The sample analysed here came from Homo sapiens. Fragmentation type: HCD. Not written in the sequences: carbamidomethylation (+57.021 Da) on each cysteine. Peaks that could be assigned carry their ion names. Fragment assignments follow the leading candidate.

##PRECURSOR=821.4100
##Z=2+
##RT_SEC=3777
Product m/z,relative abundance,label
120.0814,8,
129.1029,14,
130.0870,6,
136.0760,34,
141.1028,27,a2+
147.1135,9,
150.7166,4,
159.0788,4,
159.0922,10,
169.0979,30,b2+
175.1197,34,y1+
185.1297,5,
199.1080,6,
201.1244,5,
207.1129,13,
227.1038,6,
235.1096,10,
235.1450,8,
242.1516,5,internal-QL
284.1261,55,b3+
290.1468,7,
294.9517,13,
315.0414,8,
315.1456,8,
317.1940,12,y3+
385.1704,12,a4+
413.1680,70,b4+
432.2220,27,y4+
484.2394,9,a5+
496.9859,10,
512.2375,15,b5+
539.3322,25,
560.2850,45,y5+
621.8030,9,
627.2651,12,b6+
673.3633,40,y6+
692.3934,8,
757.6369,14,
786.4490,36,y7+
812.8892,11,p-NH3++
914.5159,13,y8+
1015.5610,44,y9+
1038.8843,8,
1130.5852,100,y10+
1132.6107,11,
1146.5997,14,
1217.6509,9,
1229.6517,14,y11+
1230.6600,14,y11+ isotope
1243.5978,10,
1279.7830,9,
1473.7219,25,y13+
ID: PADEVDTQLLQDAAR (confidence 99%)
Molecular formula: C68H112N20O27
Precursor mass error: +3.0 ppm
Explained intensity: 68%
Taxon: Homo sapiens
Measured neutral mass: 1640.805 Da